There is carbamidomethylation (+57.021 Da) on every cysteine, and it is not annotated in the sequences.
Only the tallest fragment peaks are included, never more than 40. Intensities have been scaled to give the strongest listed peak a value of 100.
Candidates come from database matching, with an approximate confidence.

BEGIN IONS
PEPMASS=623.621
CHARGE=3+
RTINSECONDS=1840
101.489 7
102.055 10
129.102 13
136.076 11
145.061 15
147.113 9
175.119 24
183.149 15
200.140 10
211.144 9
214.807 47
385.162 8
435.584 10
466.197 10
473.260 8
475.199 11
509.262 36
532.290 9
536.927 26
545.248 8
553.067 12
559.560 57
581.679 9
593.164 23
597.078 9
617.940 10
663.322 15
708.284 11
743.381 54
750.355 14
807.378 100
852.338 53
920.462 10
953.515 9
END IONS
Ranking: {"SGSSM[Oxidation]KEEPLGSGM[Oxidation]NAVR": "90%"}
Mods: oxidation on M5 and oxidation on M14 | Calculated mass: 1867.8404 Da | Matched intensity: 58% | Bond coverage: 7 of 17 | Species: Mus musculus | Measured neutral mass: 1867.841 Da | Residues the ladder does not order: S1-G2, S3-E8, G13-V17
Matched peaks:
m/z 102.055: E immonium
m/z 145.061: b2
m/z 175.119: y1
m/z 183.149: internal PL-CO
m/z 211.144: internal PL
m/z 466.197: b9-H2O++
m/z 475.199: b9++
m/z 509.262: y10++
m/z 617.940: parent-NH3+++
m/z 663.322: y6
m/z 743.381: y8-CH4SO
m/z 750.355: y7
m/z 807.378: y8
m/z 852.338: b8
m/z 920.462: y9
m/z 953.515: y10-CH4SO

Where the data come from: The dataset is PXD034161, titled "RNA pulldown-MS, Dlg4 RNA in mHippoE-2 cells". Source species: Mus musculus. The protein sample was treated with trypsin for digestion. MS instrument: Q Exactive HF.